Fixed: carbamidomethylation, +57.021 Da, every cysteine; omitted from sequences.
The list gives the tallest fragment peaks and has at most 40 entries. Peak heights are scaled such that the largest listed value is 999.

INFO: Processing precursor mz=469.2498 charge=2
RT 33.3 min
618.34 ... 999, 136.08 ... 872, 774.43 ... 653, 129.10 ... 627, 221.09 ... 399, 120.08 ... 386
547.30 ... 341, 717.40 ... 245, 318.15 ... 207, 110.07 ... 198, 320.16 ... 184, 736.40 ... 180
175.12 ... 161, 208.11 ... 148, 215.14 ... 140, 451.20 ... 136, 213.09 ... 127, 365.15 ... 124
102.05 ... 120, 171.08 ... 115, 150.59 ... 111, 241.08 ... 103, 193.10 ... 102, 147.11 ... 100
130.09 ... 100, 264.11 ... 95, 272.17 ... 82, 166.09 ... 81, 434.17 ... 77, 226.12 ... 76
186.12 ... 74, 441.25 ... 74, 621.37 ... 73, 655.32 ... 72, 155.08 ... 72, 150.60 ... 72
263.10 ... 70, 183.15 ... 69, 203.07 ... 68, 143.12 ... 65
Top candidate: YGVAARPGF
Confidence in the match: 0.99
Calculated mass: 936.4818 Da
Matched intensity: 54%
Bonds covered: 6 of 8
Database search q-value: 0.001
Peptide ends: one end was not made by the enzyme
Order taken from the database: A5-R6, P7-G8
Fragment matches: y1 at 166.09, y5 at 547.30, y7 at 717.40, y8 at 774.43, b2 at 221.09, b3 at 320.16, b6 at 618.34, a2 at 193.10, int(PG) at 155.08, immonium F at 120.08, immonium Y at 136.08

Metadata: organism=Homo sapiens. The proteins underwent trypsin digestion. Tandem mass spectra were obtained on Orbitrap Fusion Lumos by means of HCD fragmentation.